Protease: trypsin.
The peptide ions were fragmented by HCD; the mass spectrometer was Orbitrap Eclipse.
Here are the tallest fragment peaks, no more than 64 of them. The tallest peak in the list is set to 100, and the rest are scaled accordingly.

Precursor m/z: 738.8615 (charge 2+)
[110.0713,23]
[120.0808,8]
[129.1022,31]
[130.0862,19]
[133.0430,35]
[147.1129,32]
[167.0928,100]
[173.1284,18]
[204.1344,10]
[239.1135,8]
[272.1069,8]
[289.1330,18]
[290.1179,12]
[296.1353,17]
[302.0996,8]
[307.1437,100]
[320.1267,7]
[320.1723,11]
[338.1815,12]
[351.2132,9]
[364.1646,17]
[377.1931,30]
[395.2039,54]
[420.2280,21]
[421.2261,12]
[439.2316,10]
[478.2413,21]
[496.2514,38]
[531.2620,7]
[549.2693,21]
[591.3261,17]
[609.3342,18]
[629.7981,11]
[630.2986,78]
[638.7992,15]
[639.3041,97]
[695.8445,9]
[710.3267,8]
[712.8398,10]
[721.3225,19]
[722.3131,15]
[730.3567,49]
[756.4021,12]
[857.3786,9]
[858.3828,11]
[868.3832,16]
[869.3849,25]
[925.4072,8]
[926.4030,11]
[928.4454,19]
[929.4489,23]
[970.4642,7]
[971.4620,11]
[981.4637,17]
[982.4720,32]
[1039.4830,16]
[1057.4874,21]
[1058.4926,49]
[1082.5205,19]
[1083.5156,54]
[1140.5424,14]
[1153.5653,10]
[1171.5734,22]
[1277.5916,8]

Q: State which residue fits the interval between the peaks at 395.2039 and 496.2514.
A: The two peaks differ by 101.0475; this matches threonine (T), residue mass 101.0477.

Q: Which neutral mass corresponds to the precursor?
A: Take the m/z, subtract 1.00728, multiply what remains by 2, and you get 1475.708 Da.

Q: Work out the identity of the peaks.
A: 307.14 y2 | 630.30 y10-NH3^2 | 395.20 b3 | 730.36 parent-NH3^2 | 496.25 b4 | 133.04 imm C(cam) | 147.11 y1 | 129.10 y1-H2O | 377.19 b3-H2O | 110.07 imm H | 549.27 y4 | 420.23 y3 | 1057.49 b9 | 478.24 b4-H2O | 1082.52 y9 | 721.32 y6 | 130.09 y1-NH3 | 928.45 b8 | 289.13 y2-H2O | 173.13 a2 | 609.33 b5 | 296.14 int(H[+57.0215]T) | 591.33 b5-H2O | 981.46 y8 | 868.38 y7 | 1039.48 b9-H2O | 638.80 y10^2 | 756.40 b6 | 290.12 y2-NH3 | 629.80 y10-H2O^2 | 120.08 imm F | 302.10 int(GDE) | 531.26 y4-H2O

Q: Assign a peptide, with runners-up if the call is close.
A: SLH[+57.0215]TLFGDELC[+57.0215]K, good, 85% or [+57.0215]-SLHTLFGDELC[+57.0215]K, speculative, 5%

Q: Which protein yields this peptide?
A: Albumin (ALB, P02769, Bos taurus), residues 89 to 100.

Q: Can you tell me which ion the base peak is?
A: m/z 307.1437 is y2: the last 2 residues (CK), charge 1+.

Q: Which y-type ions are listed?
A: y1, y2, y3, y4, y6, y7, y8, y9 and y10.

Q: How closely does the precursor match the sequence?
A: Error in ppm: +0.4 (calculated m/z 738.8612).